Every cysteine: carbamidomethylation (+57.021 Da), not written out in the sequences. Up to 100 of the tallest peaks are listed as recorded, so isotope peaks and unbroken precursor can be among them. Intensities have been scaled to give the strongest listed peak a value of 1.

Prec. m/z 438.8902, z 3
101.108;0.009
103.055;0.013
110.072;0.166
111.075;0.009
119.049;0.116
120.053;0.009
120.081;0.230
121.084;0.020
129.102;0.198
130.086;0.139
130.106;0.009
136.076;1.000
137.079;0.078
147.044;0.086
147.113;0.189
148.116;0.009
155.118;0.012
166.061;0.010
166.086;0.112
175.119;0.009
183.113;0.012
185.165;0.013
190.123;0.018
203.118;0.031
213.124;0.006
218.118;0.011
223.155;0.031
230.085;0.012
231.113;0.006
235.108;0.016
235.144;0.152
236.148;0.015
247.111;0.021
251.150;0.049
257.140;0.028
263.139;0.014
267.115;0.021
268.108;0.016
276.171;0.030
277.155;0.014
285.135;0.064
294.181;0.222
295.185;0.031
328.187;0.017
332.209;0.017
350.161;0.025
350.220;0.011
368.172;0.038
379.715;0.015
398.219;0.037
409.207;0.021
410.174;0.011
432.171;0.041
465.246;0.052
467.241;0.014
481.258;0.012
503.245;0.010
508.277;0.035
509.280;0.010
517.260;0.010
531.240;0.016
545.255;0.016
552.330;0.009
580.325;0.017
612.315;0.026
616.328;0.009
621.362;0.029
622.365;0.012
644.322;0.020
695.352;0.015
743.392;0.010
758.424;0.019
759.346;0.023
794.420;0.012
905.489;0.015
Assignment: YVM[+15.9949]FHLVN[+0.9840]FK
Confidence in the match: high
PTMs: oxidation on M3 and deamidation on N8
Formula: C64H91N13O15S
Bonds covered: 8 of 9
Measured neutral mass: 1313.649 Da
Order not fixed by the main ion series: Y1-V2
What each peak is: imm(K) at 101.108; imm(H) at 110.072; imm(H) 13C at 111.075; imm(F) at 120.081; imm(F) 13C at 121.084; y1-H2O at 129.102; y1-NH3 at 130.086; y1-H2O 13C at 130.106; imm(Y) at 136.076; imm(Y) 13C at 137.079; y1 at 147.113; y1 13C at 148.116; int. HL-CO at 223.155; a2 at 235.144; a2 13C at 236.148; int. VM[+15.9949] at 247.111; int. HL at 251.150; int. FH-CO at 257.140; b2 at 263.139; y2-H2O at 276.171; y2-NH3 at 277.155; int. FH at 285.135; y2 at 294.181; y2 13C at 295.185; int. LVN[+0.9840] at 328.187; int. HLV at 350.220; y6++ at 379.715; int. FHL at 398.219; y3 at 409.207; b3 at 410.174; int. M[+15.9949]FH at 432.171; int. HLVN[+0.9840] at 465.246; y4 at 508.277; y4 13C at 509.280; int. VM[+15.9949]FH at 531.240; int. M[+15.9949]FHL at 545.255; y5 at 621.362; y5 13C at 622.365; b6-CH4SO at 743.392; y6 at 758.424; y7 at 905.489

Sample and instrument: Sample: Rattus norvegicus. Conditions of this sample: method: nanoLC-MS/MS, data-dependent acquisition, label-free. Peptides were produced with trypsin as the protease.